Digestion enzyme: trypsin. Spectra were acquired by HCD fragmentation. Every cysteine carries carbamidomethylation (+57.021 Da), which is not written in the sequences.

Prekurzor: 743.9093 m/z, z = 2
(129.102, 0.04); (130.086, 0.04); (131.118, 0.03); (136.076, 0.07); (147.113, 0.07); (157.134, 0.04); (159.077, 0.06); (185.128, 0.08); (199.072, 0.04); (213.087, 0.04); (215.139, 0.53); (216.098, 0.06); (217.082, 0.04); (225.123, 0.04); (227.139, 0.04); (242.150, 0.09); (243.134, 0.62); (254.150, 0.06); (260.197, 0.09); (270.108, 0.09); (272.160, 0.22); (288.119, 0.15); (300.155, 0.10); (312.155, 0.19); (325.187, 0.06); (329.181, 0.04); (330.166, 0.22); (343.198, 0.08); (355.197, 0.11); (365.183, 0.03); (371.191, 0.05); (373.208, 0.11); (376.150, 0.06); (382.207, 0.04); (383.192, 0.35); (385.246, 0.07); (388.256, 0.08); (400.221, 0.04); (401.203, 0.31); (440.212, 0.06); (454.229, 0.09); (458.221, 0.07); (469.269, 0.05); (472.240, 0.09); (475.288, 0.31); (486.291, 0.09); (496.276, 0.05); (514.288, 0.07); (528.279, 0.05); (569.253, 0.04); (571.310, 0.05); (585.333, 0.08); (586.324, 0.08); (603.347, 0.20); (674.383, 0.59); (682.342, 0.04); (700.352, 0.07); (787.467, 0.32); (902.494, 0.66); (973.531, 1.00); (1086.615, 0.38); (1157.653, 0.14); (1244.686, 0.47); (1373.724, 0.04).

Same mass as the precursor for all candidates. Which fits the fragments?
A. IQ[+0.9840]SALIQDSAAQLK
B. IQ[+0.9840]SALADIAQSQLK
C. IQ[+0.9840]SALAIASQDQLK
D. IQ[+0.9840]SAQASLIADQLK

B; IQ[+0.9840]SALADIAQSQLK. Matched fragment ions of the b and y series: 12 for A, 18 for B, 14 for C and 10 for D.

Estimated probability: 0.99
Peaks accounted for:
- y1-H2O, 129.102
- y1-NH3, 130.086
- y1, 147.113
- internal AL-CO, 157.134
- internal SA, 159.077
- internal AL, 185.128
- internal Q[+0.9840]S-H2O, 199.072
- a2, 215.139
- internal QS, 216.098
- internal Q[+0.9840]S, 217.082
- b2-H2O, 225.123
- internal QL, 242.150
- b2, 243.134
- internal SAL-H2O, 254.150
- y2, 260.197
- internal Q[+0.9840]SA-H2O, 270.108
- internal SAL, 272.160
- internal Q[+0.9840]SA, 288.119
- internal LAD, 300.155
- b3-H2O, 312.155
- internal SQL, 329.181
- b3, 330.166
- internal SALA, 343.198
- internal ALAD, 371.191
- a4, 373.208
- b4-H2O, 383.192
- y3, 388.256
- internal IAQS, 400.221
- b4, 401.203
- y4, 475.288
- a5, 486.291
- b5-H2O, 496.276
- b5, 514.288
- y5-NH3, 586.324
- y5, 603.347
- y6, 674.383
- b7-H2O, 682.342
- b7, 700.352
- y7, 787.467
- y8, 902.494
- y9, 973.531
- y10, 1086.615
- y11, 1157.653
- y12, 1244.686
- y13, 1373.724